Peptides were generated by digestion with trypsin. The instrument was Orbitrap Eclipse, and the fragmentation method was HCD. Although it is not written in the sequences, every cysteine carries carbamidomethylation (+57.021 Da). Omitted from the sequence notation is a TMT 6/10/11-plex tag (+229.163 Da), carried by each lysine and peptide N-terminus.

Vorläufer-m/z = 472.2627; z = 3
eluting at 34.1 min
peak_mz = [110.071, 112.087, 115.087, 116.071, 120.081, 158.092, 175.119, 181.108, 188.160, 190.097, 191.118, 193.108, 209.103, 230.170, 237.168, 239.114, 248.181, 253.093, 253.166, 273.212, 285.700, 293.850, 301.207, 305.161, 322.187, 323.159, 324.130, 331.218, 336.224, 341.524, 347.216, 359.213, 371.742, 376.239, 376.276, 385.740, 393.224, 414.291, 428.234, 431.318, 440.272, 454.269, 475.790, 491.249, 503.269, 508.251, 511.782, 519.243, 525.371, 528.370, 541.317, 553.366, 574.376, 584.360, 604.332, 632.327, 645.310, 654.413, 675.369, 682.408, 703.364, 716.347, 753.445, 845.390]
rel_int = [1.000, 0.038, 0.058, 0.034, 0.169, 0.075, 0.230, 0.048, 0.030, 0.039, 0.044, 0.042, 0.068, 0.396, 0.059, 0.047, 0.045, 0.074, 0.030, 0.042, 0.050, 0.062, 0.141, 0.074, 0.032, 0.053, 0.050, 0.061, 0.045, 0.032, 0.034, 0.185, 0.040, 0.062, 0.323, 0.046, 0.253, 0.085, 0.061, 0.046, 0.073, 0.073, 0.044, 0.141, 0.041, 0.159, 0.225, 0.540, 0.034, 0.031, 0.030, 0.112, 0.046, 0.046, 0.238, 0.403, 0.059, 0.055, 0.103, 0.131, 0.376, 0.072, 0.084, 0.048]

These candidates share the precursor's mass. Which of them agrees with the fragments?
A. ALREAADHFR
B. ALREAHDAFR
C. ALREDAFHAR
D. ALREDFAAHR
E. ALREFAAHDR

Answer: B

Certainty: almost certain, 99%
Explained peaks: 110.071 imm. H | 112.087 imm. R-NH3 | 120.081 imm. F | 158.092 y1-NH3 | 175.119 y1 | 181.108 internal AH-CO | 209.103 internal AH | 230.170 cleaved tag | 253.093 internal HD | 273.212 a1 | 285.700 b3++ | 301.207 b1 | 305.161 y2-NH3 | 322.187 y2 | 323.159 y5++ | 324.130 internal AHD | 385.740 b5++ | 393.224 y3 | 414.291 b2 | 454.269 b6++ | 503.269 b7-NH3++ | 508.251 y4 | 511.782 b7++ | 553.366 b3-NH3 | 645.310 y5 | 682.408 b4-NH3 | 716.347 y6 | 753.445 b5-NH3 | 845.390 y7